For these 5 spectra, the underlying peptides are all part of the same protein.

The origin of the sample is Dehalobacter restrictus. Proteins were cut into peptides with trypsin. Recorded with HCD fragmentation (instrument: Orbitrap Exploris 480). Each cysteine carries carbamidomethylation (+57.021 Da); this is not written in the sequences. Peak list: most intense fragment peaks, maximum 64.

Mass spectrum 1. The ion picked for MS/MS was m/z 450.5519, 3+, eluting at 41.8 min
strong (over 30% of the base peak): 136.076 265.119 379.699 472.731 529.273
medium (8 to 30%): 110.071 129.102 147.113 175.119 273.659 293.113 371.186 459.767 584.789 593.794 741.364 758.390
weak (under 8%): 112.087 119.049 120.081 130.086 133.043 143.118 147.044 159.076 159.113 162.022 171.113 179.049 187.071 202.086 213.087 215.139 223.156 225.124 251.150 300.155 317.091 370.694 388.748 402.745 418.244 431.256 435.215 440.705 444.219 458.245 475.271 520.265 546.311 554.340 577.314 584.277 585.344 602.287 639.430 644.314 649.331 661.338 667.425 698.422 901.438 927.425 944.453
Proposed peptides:
* YELGEPDASGRR	confident
Assigned peaks: Imm-R-NH3 (112.087) | Imm-Y (136.076) | internal-LG-CO (143.118) | internal-AS (159.076) | internal-LG (171.113) | y1 (175.119) | internal-GE (187.071) | internal-PD (213.087) | a2 (265.119) | y5++ (273.659) | b2 (293.113) | internal-ELG (300.155) | y7-H2O++ (370.694) | y7-NH3++ (371.186) | y7++ (379.699) | y8-H2O++ (435.215) | y8++ (444.219) | y4-NH3 (458.245) | y9++ (472.731) | y4 (475.271) | y10-H2O++ (520.265) | y10++ (529.273) | y5 (546.311) | internal-PDASGR (584.277) | y11-H2O++ (584.789) | y11++ (593.794) | y6-NH3 (644.314) | y6 (661.338) | y7-NH3 (741.364) | y7 (758.390) | y9-NH3 (927.425) | y9 (944.453)

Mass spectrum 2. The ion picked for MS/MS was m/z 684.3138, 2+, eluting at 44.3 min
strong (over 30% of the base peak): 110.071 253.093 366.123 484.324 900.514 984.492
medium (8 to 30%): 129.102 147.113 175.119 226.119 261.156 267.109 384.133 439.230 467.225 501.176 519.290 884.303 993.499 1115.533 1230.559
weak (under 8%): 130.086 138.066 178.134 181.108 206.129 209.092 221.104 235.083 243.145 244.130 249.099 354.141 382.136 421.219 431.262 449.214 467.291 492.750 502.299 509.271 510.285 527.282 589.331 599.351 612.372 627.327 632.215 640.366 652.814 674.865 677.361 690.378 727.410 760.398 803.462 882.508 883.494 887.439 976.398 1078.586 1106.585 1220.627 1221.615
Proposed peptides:
* HDMPCQDPIVR	confident
Assigned peaks: Imm-H (110.071) | y1 (175.119) | b2-H2O (235.083) | b2 (253.093) | b3-H2O (366.123) | b3 (384.133) | y4 (484.324) | y8++ (492.750) | internal-PCQD (501.176) | y5 (599.351) | y6 (727.410) | b7 (884.303) | y7 (887.439) | y8 (984.492) | y9 (1115.533) | y10 (1230.559)
Looks chimeric with: LSEHPLTSAGINK, charge 2, m/z 683.87; its peaks: y1 (147.113) | y2 (261.156) | y4 (431.262) | b4 (467.225) | y5 (502.299) | y6 (589.331) | b6 (677.361) | y7 (690.378) | y8 (803.462) | y9 (900.514) | b10 (993.499) | b11 (1106.585) | b12 (1220.627)

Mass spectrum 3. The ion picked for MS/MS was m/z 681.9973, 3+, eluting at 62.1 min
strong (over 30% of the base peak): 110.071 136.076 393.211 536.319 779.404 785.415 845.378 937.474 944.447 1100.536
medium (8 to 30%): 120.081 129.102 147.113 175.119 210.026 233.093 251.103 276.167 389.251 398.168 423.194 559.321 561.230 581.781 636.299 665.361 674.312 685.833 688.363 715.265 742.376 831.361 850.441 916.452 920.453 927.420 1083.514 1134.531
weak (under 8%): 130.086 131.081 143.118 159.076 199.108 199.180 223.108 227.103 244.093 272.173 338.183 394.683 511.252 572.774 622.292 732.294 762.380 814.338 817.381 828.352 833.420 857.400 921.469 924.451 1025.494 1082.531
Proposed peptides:
* IPGENYNGVYSANEFLTR	confident
Assigned peaks: Imm-F (120.081) | internal-SA-CO (131.081) | Imm-Y (136.076) | internal-SA (159.076) | y1 (175.119) | internal-YS-CO (223.108) | internal-YS-H2O (233.093) | internal-EN (244.093) | internal-YS (251.103) | y2 (276.167) | y3 (389.251) | internal-PGEN (398.168) | b5 (511.252) | y4 (536.319) | internal-PGENY (561.230) | y5 (665.361) | b6 (674.312) | y12++ (685.833) | y6-NH3 (762.380) | y6 (779.404) | a8 (817.381) | b8-NH3 (828.352) | y7-NH3 (833.420) | b8 (845.378) | y7 (850.441) | a9 (916.452) | y8-NH3 (920.453) | b9-NH3 (927.420) | y8 (937.474) | b9 (944.447) | y9-H2O (1082.531) | y9-NH3 (1083.514) | y9 (1100.536)
Looks chimeric with: KQEIYDEDLHVLMGTGIPEQNGIK, charge 4, m/z 682.60; its peaks: y1 (147.113) | y5 (559.321) | y6 (688.363) | y7 (785.415) | b9 (1134.531)

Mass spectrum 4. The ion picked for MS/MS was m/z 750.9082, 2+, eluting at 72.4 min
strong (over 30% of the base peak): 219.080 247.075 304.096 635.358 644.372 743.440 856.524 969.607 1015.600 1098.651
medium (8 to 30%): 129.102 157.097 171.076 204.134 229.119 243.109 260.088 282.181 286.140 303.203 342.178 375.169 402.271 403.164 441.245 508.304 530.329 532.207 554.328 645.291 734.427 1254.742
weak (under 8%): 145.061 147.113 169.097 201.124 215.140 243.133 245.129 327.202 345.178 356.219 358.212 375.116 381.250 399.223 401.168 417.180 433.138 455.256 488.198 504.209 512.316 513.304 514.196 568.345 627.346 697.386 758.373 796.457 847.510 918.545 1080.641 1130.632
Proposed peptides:
* DMGVEILVNQVVGK	confident
Assigned peaks: y1-H2O (129.102) | y1 (147.113) | internal-GV (157.097) | internal-VE-CO (201.124) | y2 (204.134) | internal-EI-CO (215.140) | a2 (219.080) | internal-VE (229.119) | internal-NQ (243.109) | internal-EI (243.133) | b2 (247.075) | internal-GVE (286.140) | y3 (303.203) | b3 (304.096) | internal-LVN (327.202) | internal-VNQ (342.178) | internal-EIL (356.219) | a4 (375.169) | internal-GVEI (399.223) | y4 (402.271) | b4 (403.164) | internal-MGVE (417.180) | internal-VNQV (441.245) | a5 (504.209) | y5-NH3 (513.304) | b5-H2O (514.196) | y5 (530.329) | b5 (532.207) | y6-NH3 (627.346) | y6 (644.372) | b6 (645.291) | y7 (743.440) | b7 (758.373) | y8 (856.524) | y9 (969.607) | y10-H2O (1080.641) | y10 (1098.651) | y12 (1254.742)

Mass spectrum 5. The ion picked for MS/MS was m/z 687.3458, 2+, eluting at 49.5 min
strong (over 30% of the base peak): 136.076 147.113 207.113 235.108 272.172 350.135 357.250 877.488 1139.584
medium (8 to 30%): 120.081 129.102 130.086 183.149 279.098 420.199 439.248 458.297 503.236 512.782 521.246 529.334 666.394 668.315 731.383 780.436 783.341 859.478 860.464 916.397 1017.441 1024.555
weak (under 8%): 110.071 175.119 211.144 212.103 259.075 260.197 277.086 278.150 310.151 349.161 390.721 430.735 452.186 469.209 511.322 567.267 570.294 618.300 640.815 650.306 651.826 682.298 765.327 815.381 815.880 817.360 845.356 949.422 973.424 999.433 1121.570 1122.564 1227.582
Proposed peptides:
* AYDFPNHATPIK	confident
Assigned peaks: Imm-H (110.071) | Imm-F (120.081) | y1-H2O (129.102) | y1-NH3 (130.086) | Imm-Y (136.076) | y1 (147.113) | internal-PI-CO (183.149) | a2 (207.113) | internal-PI (211.144) | internal-PN (212.103) | b2 (235.108) | y2 (260.197) | internal-YD (279.098) | internal-HAT (310.151) | internal-PNH (349.161) | b3 (350.135) | y3 (357.250) | y7++ (390.721) | internal-PNHA (420.199) | y8-NH3++ (430.735) | y8++ (439.248) | y4 (458.297) | y5-H2O (511.322) | y9++ (512.782) | internal-PNHAT (521.246) | y5 (529.334) | y10++ (570.294) | internal-PNHATP (618.300) | y11++ (651.826) | y6 (666.394) | y7 (780.436) | a7 (817.360) | b7 (845.356) | y8-H2O (859.478) | y8-NH3 (860.464) | y8 (877.488) | b8 (916.397) | b9-H2O (999.433) | b9 (1017.441) | y9 (1024.555) | y10-H2O (1121.570) | y10-NH3 (1122.564) | y10 (1139.584) | b11 (1227.582)

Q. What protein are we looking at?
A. NADPH-dependent glutamate synthase (gltA, A0A857DIQ5).

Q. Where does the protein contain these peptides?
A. HDMPCQDPIVR (8-18), DMGVEILVNQVVGK (201-214), IPGENYNGVYSANEFLTR (243-260), AYDFPNHATPIK (266-277), YELGEPDASGRR (359-370).

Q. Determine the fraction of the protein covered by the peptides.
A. 15% of the sequence (67 out of 462 residues).